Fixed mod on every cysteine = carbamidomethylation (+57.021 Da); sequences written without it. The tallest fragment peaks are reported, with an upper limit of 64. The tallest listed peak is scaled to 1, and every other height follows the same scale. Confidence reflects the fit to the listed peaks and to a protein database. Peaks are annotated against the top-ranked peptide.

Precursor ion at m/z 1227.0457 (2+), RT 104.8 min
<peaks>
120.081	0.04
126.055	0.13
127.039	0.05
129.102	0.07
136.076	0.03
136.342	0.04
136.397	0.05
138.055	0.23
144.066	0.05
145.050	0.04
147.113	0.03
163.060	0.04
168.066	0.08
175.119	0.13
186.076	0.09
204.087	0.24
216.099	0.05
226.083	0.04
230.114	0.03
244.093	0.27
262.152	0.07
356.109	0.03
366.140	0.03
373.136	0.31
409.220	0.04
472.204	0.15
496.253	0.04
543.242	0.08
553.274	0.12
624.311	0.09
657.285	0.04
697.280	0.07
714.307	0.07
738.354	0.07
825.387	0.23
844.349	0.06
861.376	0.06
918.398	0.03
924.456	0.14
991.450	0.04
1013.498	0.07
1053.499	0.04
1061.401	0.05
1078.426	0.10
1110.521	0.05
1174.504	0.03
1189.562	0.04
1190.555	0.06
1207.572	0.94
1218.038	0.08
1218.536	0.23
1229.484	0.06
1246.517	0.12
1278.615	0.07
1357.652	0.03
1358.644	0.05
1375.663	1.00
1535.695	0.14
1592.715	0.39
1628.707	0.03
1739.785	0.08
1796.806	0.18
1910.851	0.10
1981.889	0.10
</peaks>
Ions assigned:
y1 +R: 175.119
y2 +S: 262.152
y3 +F: 409.220
y4 +S: 496.253
y5 +G: 553.274
y6 +A: 624.311
y7 +N: 738.354
y8 +S: 825.387
y9 +V: 924.456
y10 +E: 1053.499
y11 +G: 1110.521
y12 +P: 1207.572
y13 +A: 1278.615
y14 +P: 1375.663
y15 +C: 1535.695
y16 +G: 1592.715
y17 +F: 1739.785
y18 +G: 1796.806
y19 +N: 1910.851
y20 +A: 1981.889
y20²⁺: 991.450
b2 +NE: 244.093
b3 +E: 373.136
b4 +V: 472.204
b5 +A: 543.242
b6 +N: 657.285
b7 +G: 714.307
b8 +F: 861.376
b9 +G: 918.398
b10 +C: 1078.426
b12 +PA: 1246.517
b16: 1628.707
y12-H2O: 1189.562
y12-NH3: 1190.555
y14-H2O: 1357.652
y14-NH3: 1358.644
b2-H2O: 226.083
b3-NH3: 356.109
b7-NH3: 697.280
b8-NH3: 844.349
b10-NH3: 1061.401
b12-NH3: 1229.484
a2: 216.099
precursor-H2O²⁺: 1218.038
precursor-NH3²⁺: 1218.536
immonium F: 120.081
Leading candidate: NEEVANGFGCPAPGEVSNAGSFSR, confident
Formula: C102H153N31O38S
Theoretical neutral mass: 2452.0714 Da
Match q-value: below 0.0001
Neutral mass: 2452.077 Da
Residues the ladder does not order: N1-E2

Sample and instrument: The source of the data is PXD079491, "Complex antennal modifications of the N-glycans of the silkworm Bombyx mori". Sample: Bombyx mori. Conditions of this sample: extract: HILIC glycopeptide enrichment, trypsin in-solution digest. enzyme=trypsin. The instrument in this experiment was Q Exactive HF; ions were fragmented by HCD.